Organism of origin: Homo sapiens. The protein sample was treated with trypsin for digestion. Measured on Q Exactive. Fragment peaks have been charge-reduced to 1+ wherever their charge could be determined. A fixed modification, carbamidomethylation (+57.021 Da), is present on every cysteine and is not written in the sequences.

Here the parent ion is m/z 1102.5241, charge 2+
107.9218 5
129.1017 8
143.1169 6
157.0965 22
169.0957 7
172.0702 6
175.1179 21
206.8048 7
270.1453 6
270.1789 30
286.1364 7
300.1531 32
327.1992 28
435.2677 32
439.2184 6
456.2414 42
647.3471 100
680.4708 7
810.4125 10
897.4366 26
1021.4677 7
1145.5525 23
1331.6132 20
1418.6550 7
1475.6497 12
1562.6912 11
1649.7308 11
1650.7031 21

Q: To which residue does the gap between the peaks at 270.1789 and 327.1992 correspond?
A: The difference is 57.0203, which corresponds to glycine (G), residue mass 57.0215.

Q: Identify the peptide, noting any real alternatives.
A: (+43.01)-LIGEVSSGSGETFSYPDFLR [0.90]

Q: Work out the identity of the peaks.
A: {"a1": 129.10, "b1": 157.10, "y1": 175.12, "b2": 270.18, "internal GEV": 286.14, "internal IGE": 300.15, "b3": 327.20, "y3": 435.27, "b4": 456.24, "y5": 647.35, "y6": 810.41, "y7": 897.44, "y9": 1145.55, "y11": 1331.61, "y12": 1418.66, "y13": 1475.65, "y14": 1562.69, "y15": 1649.73}

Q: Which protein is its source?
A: Allograft inflammatory factor 1 (AIF1, P55008), residues 89 to 108.

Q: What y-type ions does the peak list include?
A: y1, y3, y5, y6, y7, y9, y11, y12, y13, y14 and y15.

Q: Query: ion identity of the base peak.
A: What appears at m/z 647.3471 is y5, namely the last 5 residues (PDFLR), charge 1+.

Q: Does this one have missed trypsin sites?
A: The peptide contains none.